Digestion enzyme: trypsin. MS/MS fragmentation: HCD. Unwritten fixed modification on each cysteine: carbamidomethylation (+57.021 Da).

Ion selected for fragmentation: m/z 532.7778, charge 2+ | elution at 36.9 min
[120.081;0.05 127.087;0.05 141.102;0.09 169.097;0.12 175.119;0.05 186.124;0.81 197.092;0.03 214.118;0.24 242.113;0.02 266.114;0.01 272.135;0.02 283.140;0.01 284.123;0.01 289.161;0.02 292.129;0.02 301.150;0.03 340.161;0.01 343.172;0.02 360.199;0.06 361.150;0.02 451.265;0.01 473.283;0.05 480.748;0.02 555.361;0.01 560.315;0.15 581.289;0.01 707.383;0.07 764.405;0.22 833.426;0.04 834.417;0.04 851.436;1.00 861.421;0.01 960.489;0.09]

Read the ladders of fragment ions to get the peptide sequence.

A precursor at m/z 532.7778 with charge 2+ means a neutral mass of 1063.541 Da.

y series, read from the C-terminus, beginning at water plus a proton (19.018):
y1 175.119: +156.101 = R
y2 289.161: +114.042 = N
y3 360.199: +71.038 = A
y4 473.283: +113.084 = L/I
y5 560.315: +87.032 = S
y6 707.383: +147.068 = F
y7 764.405: +57.022 = G
y8 851.436: +87.031 = S
End of the y ladder to MH+: 213.11 = possibly G + R, or N + V

From the N-terminus, the b series, with one proton (1.007) as its origin:
b2 214.118: +213.111 = possibly G + R, or N + V
b3 301.150: +87.032 = S

Sequence with mass gaps: [213.111]SGFSLANR. L stands for leucine or isoleucine, which have the same mass.

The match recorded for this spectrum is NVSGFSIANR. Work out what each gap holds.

NV accounts for the 213.111 gap (calc. 213.111).
Whole peptide: calculated 1063.541 Da, measured 1063.541.

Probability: 99%
Assigned peaks: y(1) (175.119); y(2) (289.161); y(3) (360.199); y(4) (473.283); y(5) (560.315); y(6) (707.383); y(7) (764.405); y(8) (851.436); b(2) (214.118); b(3) (301.150); y(2)-NH3 (272.135); y(3)-NH3 (343.172); y(8)-H2O (833.426); y(8)-NH3 (834.417); b(2)-NH3 (197.092); b(3)-H2O (283.140); b(3)-NH3 (284.123); b(4)-H2O (340.161); a(2) (186.124); internal SGF (292.129); immonium F (120.081)